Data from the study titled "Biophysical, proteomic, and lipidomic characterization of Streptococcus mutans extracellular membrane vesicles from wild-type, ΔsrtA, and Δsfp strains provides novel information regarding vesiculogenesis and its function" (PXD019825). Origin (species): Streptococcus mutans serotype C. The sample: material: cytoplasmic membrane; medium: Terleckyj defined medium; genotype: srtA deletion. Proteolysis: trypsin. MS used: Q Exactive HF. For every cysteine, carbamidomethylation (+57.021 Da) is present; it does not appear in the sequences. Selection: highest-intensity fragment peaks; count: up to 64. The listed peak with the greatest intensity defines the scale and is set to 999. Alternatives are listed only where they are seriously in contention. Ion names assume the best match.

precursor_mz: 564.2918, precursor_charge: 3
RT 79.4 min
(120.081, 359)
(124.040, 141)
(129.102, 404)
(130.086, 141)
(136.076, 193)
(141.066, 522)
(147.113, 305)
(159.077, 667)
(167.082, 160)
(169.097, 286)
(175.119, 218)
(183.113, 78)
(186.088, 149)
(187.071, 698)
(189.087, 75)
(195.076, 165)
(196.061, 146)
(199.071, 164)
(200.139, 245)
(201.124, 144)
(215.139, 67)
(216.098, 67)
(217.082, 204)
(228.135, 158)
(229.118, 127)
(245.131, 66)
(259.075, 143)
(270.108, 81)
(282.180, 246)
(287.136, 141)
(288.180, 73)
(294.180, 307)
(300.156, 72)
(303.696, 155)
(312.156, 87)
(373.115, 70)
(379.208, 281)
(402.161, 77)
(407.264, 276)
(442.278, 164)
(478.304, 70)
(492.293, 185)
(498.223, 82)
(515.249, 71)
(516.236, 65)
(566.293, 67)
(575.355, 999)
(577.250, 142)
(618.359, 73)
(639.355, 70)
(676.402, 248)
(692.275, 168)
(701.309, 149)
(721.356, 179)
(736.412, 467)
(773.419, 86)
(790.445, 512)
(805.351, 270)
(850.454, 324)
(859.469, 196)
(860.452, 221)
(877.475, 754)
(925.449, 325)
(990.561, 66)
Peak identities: 147.113: y1 | 294.180: y2 | 407.264: y3 | 478.304: y4 | 575.355: y5 | 288.180: y5++ | 676.402: y6 | 790.445: y7 | 877.475: y8 | 990.561: y9 | 187.071: b2 | 300.156: b3 | 701.309: b7 | 129.102: y1-H2O | 130.086: y1-NH3 | 773.419: y7-NH3 | 859.469: y8-H2O | 860.452: y8-NH3 | 498.223: b5-H2O | 159.077: a2 | 169.097: internal PA | 183.113: internal IS-H2O | 186.088: internal AN | 189.087: internal DT-CO | 199.071: internal DT-H2O | 200.139: internal NI-CO | 201.124: internal IS | 216.098: internal NT | 217.082: internal DT | 228.135: internal NI | 229.118: internal LD | 282.180: internal PAL | 287.136: internal TAN | 402.161: internal DTAN | 120.081: immonium F
Shortlist:
1) GELDTANISNTPALFK (99%)
Modifications: none; Theoretical neutral mass: 1689.8574 Da; Mass error: -2.2 ppm; Share of listed intensity explained: 64%; Backbone bonds with an ion: 11 of 15